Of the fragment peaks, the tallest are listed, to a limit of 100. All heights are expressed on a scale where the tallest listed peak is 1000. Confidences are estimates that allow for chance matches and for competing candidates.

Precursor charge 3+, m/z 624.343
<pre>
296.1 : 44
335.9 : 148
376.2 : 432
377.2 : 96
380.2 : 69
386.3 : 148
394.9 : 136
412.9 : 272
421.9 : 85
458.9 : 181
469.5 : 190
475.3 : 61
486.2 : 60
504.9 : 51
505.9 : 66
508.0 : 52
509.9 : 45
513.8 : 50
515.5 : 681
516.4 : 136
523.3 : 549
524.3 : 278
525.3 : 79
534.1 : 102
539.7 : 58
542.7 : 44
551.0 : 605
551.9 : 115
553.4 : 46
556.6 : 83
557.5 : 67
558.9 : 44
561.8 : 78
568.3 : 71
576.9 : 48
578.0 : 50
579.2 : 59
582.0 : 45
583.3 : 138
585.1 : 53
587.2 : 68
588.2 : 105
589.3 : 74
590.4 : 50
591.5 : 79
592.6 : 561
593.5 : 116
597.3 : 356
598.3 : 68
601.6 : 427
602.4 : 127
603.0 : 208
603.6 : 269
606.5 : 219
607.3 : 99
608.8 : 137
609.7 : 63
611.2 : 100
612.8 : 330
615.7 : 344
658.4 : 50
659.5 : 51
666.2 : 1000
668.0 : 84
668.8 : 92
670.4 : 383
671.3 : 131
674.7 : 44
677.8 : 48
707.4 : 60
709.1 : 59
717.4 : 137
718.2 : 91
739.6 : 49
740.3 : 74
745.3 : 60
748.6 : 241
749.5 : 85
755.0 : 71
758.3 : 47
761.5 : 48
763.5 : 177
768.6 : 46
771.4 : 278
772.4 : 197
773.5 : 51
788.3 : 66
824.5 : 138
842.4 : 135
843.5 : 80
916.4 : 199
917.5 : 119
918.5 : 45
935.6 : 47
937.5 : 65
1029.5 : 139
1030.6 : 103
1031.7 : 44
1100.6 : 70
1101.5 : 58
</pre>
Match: [TMT6plex]-QMVEAQLATFM[Oxidation]K[TMT6plex]
Conf.: 0.99
Calculated monoisotopic mass: 1870.0098 Da | Explained intensity: 43% | Bonds covered: 9 of 11 | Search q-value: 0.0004 | From protein: Protein S100-A9 (S100a9, P31725) | Location: 40-51 | Protein's organism: Mus musculus | Neutral mass: 1870.007 Da | Order not fixed by the main ion series: Q1-V3
Ion assignments: 376.2 y1 | 523.3 y2 | 670.4 y3 | 335.9 y3++ | 771.4 y4 | 386.3 y4++ | 842.4 y5 | 421.9 y5++ | 588.2 b3 | 717.4 b4 | 788.3 b5 | 916.4 b6 | 458.9 b6++ | 1029.5 b7 | 515.5 b7++ | 1100.6 b8 | 551.0 b8++ | 601.6 b9++ | 592.6 b9-H2O++ | 748.6 b11++ or y11-H2O++ | 377.2 y1 13C | 671.3 y3 13C | 843.5 y5 13C | 917.5 b6 13C | 1030.6 b7 13C | 1101.5 b8 13C

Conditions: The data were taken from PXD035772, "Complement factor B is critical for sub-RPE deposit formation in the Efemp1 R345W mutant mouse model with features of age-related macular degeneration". Sample organism: Mus musculus. The proteins had been digested by trypsin. Fragment spectra were generated by CID and measured on Orbitrap Fusion Lumos. Expect fragment mass errors of up to 0.5 m/z.